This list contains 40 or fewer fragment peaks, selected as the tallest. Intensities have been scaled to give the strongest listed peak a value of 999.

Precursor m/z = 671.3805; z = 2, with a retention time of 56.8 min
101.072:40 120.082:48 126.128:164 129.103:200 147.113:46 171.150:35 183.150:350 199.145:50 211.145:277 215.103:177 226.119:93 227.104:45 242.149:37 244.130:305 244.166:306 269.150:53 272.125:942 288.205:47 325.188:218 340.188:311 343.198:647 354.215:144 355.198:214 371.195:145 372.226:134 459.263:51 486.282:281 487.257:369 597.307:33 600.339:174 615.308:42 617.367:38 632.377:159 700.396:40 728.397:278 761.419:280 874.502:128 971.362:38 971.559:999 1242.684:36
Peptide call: VN(deam)GVPLEFIQPK
ID confidence: 99%
Modified residues: deamidation on N2 | Formula: C63H100N14O18 | Theoretical neutral mass: 1340.7340 Da | Protein's organism: Dictyostelium discoideum | Order taken from the database: F8-I9
Ions assigned:
101.072	Q immonium
120.082	F immonium
129.103	y1-H2O
147.113	y1
183.150	internal PL-CO
211.145	internal PL
215.103	b2
226.119	internal QP
242.149	internal IQ
244.130	a3
244.166	y2
272.125	b3
340.188	internal PLE
343.198	a4
354.215	y3-H2O
355.198	y3-NH3
371.195	b4
372.226	y3
486.282	y8 2+
487.257	internal PLEF
600.339	internal PLEFI
632.377	y5
728.397	internal PLEFIQ
761.419	y6
874.502	y7
971.559	y8
1242.684	y11

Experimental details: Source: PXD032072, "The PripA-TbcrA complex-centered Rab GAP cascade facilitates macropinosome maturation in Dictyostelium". The sample was obtained from Dictyostelium discoideum. The peptides come from proteins digested with trypsin. Instrument: Q Exactive, HCD.